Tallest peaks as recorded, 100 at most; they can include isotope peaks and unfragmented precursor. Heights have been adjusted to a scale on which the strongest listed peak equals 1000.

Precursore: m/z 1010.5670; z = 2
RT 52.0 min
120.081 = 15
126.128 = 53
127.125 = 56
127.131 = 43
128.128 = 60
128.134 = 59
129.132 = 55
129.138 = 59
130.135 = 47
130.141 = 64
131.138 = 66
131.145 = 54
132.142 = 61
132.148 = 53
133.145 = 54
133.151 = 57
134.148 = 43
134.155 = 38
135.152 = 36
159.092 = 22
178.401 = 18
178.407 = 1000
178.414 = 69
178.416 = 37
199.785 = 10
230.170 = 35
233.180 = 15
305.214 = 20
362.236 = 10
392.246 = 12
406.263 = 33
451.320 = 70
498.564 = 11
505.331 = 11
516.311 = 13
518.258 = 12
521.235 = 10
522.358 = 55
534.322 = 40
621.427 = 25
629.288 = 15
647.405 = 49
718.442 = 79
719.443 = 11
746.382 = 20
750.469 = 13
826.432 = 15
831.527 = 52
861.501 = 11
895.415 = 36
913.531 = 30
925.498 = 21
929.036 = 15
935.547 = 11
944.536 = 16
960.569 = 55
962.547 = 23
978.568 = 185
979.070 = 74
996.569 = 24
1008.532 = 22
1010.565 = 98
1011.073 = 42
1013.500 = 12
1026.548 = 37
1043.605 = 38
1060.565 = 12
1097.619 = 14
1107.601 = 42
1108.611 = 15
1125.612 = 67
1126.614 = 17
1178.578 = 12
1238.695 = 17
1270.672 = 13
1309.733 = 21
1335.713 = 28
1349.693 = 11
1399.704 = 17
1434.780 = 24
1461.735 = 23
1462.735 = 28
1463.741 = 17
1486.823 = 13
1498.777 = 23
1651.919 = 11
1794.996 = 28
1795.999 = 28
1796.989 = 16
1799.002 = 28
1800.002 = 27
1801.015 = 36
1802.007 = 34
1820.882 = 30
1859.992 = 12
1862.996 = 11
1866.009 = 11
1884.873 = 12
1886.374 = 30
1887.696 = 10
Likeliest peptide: (+304.21)-TQLALEM(+15.99)YEVAK(+304.21)
Confidence: 0.99
Modified residues: a TMTpro tag on the N-terminus, oxidation on M7 and a TMTpro tag on K12
Chemical formula: C78[13C]14H152N16[15N]4O27S
Calculated monoisotopic mass: 2019.1208 Da
Error: -0.6 ppm
Explained intensity: 54%
Backbone bonds with an ion: 11 of 11
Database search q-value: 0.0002
Protein match: RB1-inducible coiled-coil protein 1 (RB1CC1, Q8TDY2)
Taxon: Homo sapiens
Neutral mass: 2019.119 Da
Stretches of unproven order: none
Fragment ions:
126.13,reporter ion
127.13,reporter ion
127.13,reporter ion
128.13,reporter ion
128.13,reporter ion
129.13,reporter ion
129.14,reporter ion
130.14,reporter ion
130.14,reporter ion
131.14,reporter ion
131.15,reporter ion
132.14,reporter ion
132.15,reporter ion
133.15,reporter ion
133.15,reporter ion
134.15,reporter ion
134.16,reporter ion
135.15,reporter ion
305.21,cleaved tag
406.26,b(1)
451.32,y(1)
505.33,y(2)-NH3
516.31,b(2)-H2O
522.36,y(2)
534.32,b(2)
621.43,y(3)
647.41,b(3)
718.44,b(4)
719.44,b(4) iso1
750.47,y(4)
831.53,b(5)
913.53,y(5)
960.57,b(6)
978.57,precursor-CH4SO++
979.07,precursor-CH4SO++ iso1
996.57,y(6)-CH4SO
1010.57,precursor++
1011.07,precursor++ iso1
1043.61,b(7)-CH4SO
1060.57,y(6)
1107.60,b(7)
1108.61,b(7) iso1
1125.61,y(7)-CH4SO
1126.61,y(7)-CH4SO iso1
1238.70,y(8)-CH4SO
1270.67,b(8)
1309.73,y(9)-CH4SO
1335.71,b(9)-CH4SO
1399.70,b(9)
1434.78,b(10)-CH4SO
1486.82,y(10)
1498.78,b(10)

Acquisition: The sample analysed here came from Homo sapiens. Digest: trypsin. Fragmentation was carried out by HCD, with Orbitrap Fusion Lumos as the instrument.